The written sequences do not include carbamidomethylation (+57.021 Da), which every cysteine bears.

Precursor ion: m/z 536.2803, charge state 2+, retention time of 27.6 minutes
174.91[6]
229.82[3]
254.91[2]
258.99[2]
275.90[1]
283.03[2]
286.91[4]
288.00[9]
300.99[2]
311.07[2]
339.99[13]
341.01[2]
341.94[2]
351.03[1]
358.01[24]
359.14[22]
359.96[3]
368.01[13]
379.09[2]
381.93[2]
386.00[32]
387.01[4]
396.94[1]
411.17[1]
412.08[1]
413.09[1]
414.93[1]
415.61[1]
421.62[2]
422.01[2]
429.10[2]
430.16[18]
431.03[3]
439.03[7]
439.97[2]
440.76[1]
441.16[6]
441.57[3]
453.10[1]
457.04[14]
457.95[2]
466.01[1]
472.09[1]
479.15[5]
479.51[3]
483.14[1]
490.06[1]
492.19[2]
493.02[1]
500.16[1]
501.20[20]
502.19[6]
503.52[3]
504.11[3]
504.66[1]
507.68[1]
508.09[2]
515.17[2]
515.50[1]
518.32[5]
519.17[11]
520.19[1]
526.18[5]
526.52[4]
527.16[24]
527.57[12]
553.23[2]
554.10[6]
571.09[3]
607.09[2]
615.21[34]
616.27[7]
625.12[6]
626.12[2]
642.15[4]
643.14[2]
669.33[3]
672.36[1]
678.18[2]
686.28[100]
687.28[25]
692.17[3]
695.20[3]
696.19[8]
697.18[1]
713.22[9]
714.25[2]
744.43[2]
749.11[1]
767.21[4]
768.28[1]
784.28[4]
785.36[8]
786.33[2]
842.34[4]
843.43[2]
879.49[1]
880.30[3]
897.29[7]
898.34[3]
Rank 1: GGDGVANAAALR, confident
Mods: none; Molecular formula: C43H74N16O16; Monoisotopic mass: 1070.5469 Da; Cleavages seen: 10 of 11; Observed mass: 1070.546 Da; Order taken from the database: none
Explained peaks:
686.28  y7
615.21  y6
386.00  b5
687.28  y7+i
527.16  precursor-H2O^2
358.01  a5
359.14  y3
501.20  y5
430.16  y4
457.04  b6
368.01  b5-H2O
288.00  y2
713.22  b9
696.19  b9-NH3
785.36  y8
897.29  b11
616.27  y6+i
439.03  b6-H2O
174.91  y1
502.19  y5+i
625.12  b8-NH3
554.10  b7-NH3
479.15  y10^2
784.28  b10
842.34  y9
387.01  b5+i
642.15  b8
767.21  b10-NH3
286.91  b4
880.30  b11-NH3
431.03  y4+i
571.09  b7
898.34  b11+i
669.33  y7-NH3
359.96  y3+i
695.20  b9-H2O
429.10  a6
457.95  b6+i
258.99  a4
439.97  b6-H2O+i
626.12  b8-NH3+i
643.14  b8+i
843.43  y9+i
714.25  b9+i
786.33  y8+i
697.18  b9-NH3+i

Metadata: The analysed material came from Rhizobium cf. leguminosarum. Conditions of this sample: material: whole cell lysate; treatment: sulfoquinovose. Protease for the digest: trypsin. Precursors were fragmented using CID; instrument: LTQ Orbitrap Elite. The fragment scans are low resolution (about ±0.5 m/z).